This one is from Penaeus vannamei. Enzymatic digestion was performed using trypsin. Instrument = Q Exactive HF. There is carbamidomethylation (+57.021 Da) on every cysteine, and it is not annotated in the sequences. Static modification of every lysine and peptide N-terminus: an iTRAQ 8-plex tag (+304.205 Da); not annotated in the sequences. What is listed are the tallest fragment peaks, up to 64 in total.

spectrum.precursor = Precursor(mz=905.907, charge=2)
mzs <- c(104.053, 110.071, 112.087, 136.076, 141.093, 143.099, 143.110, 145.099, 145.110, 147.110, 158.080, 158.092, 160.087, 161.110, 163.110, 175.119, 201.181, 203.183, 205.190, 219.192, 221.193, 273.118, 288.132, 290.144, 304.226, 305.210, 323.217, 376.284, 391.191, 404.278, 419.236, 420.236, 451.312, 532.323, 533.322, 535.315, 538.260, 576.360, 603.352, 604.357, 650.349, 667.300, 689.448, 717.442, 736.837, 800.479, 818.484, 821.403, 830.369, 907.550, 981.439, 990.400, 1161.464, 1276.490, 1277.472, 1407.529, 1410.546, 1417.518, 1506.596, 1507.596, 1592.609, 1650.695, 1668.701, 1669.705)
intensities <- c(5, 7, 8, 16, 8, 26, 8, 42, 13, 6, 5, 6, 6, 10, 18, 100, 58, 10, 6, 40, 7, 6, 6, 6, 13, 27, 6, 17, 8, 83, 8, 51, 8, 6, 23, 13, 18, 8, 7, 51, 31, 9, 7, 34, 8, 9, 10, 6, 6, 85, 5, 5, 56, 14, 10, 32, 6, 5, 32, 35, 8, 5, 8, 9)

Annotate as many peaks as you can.
104.053: immonium M | 112.087: immonium R-NH3 | 136.076: immonium Y | 158.092: y1-NH3 | 175.119: y1 | 273.118: y2-NH3 | 290.144: y2 | 305.210: tag ion | 376.284: a1 | 391.191: y3 | 404.278: b1 | 535.315: b2 | 538.260: y4 | 650.349: b3 | 667.300: y5 | 821.403: b5 | 830.369: y6 | 981.439: b6 | 990.400: y7 | 1161.464: y9 | 1276.490: y10 | 1407.529: y11

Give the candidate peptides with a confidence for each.
VMDGNCYEFTDR (0.99)

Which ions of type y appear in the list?
y1, y2, y3, y4, y5, y6, y7, y9, y10 and y11.

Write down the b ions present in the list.
b1, b2, b3, b5 and b6.

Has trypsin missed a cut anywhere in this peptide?
None were missed.